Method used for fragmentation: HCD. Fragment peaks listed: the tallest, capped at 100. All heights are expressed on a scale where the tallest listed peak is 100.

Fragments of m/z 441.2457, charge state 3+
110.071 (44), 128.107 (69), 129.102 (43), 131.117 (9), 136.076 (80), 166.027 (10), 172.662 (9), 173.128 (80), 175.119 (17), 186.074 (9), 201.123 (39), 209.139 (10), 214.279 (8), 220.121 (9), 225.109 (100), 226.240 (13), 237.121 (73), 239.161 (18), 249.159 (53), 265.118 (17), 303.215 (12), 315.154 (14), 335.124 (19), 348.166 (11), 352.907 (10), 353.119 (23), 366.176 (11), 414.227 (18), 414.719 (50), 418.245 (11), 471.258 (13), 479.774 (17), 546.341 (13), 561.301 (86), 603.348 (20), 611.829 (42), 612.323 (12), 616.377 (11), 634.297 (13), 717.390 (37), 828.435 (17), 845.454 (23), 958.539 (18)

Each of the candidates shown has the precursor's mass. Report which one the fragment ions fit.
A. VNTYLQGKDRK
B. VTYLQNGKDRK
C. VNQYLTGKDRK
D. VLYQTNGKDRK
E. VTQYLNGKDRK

Answer: B
Matched b and y ion counts: 5 for A, 11 for B, 5 for C, 6 for D and 8 for E.

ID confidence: confident, 99%
Fragment ions: 129.102 = y1-H2O | 136.076 = imm. Y | 173.128 = a2 | 201.123 = b2 | 237.121 = internal TY-CO | 265.118 = internal TY | 303.215 = y2 | 414.227 = y7-H2O²⁺ | 414.719 = y7-NH3²⁺ | 418.245 = y3 | 471.258 = y8-NH3²⁺ | 479.774 = y8²⁺ | 546.341 = y4 | 561.301 = y9²⁺ | 603.348 = y5 | 611.829 = y10²⁺ | 717.390 = y6 | 828.435 = y7-NH3 | 845.454 = y7 | 958.539 = y8